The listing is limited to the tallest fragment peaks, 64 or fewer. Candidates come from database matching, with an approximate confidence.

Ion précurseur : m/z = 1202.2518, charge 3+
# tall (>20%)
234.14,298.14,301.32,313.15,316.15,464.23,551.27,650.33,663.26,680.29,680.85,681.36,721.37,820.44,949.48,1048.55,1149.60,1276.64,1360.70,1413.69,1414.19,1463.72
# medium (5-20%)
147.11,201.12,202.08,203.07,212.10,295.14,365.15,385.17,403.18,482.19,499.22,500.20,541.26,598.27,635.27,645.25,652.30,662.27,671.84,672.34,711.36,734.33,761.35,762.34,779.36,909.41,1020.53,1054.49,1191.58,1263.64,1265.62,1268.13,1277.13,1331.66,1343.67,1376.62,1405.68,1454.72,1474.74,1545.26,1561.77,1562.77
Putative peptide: DSLSNYVFQGQHPLTLNESNPNTVEVAVSTESK
Confidence: 99%
Next best: none found
Calculated mass: 3603.7329 Da
Precursor mass error: +0.2 ppm
Matched intensity: 80%
Cleavages seen: 21 of 32
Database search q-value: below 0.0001
Precursor neutral mass: 3603.734 Da
Stretches of unproven order: D1-S2, N5-Y6, F8-Q9, G10-H12, P13-E18, T30-E31
Fragment annotation: 147.11: y1 | 201.12: internal-SL | 202.08: internal-SN | 203.07: b2 | 212.10: internal-NP | 234.14: y2 | 295.14: internal-PNT-H2O | 298.14: b3-H2O | 313.15: internal-PNT | 316.15: b3 | 365.15: internal-SNY | 385.17: b4-H2O | 403.18: b4 | 464.23: y4 | 499.22: b5-H2O | 500.20: b5-NH3 | 541.26: internal-PNTVE | 551.27: y5 | 650.33: y6 | 662.27: b6-H2O | 663.26: b6-NH3 | 671.84: y13-H2O 2+ | 672.34: y13-NH3 2+ | 680.29: b6 | 680.85: y13 2+ | 721.37: y7 | 761.35: b7-H2O | 762.34: b7-NH3 | 779.36: b7 | 820.44: y8 | 909.41: b8-NH3 | 949.48: y9 | 1048.55: y10 | 1054.49: b9 | 1149.60: y11 | 1263.64: y12 | 1331.66: y25-NH3 2+ | 1343.67: y13-NH3 | 1360.70: y13 | 1376.62: b12 | 1413.69: y26 2+ | 1414.19: y26 2+ isotope | 1454.72: y27-NH3 2+ | 1474.74: y14 | 1561.77: y15 | 1562.77: y15 isotope

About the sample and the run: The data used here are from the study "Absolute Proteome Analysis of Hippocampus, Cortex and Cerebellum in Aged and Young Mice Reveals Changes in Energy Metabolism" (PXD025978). In terms of species, the sample is from Mus musculus. Conditions of this sample: strain: C57BL/10J; extract: SDS lysate, MED FASP LysC and trypsin digest. The protein sample was treated with trypsin for digestion. Instrument: Q Exactive HF (fragmentation by HCD).